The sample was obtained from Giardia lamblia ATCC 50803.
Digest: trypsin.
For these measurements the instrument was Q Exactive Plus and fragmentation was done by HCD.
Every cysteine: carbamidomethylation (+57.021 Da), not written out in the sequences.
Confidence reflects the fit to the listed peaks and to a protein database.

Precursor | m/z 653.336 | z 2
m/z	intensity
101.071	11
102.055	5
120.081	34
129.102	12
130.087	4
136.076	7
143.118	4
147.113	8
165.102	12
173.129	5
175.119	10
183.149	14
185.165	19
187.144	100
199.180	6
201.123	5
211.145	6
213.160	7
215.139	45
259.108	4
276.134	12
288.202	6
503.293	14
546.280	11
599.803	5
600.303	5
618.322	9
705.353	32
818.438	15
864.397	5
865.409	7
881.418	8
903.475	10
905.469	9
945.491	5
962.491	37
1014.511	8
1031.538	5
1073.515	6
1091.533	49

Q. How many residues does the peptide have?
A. Residues: 12.

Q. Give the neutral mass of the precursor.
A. 1304.657 Da, which is the difference m/z − 1.00728 multiplied by 2.

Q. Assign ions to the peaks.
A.
  175.12 y1
  288.20 y2
  503.29 y4
  618.32 y5
  705.35 y6
  818.44 y7
  905.47 y8
  962.49 y9
  1091.53 y10
  215.14 b2
  1073.52 y10-H2O
  187.14 a2
  173.13 int SL-CO
  201.12 int SL
  101.07 Q immonium
  102.06 E immonium

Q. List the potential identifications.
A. TLEGSLSDSQLR
Chance of being right: 99%

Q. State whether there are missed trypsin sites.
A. None were missed.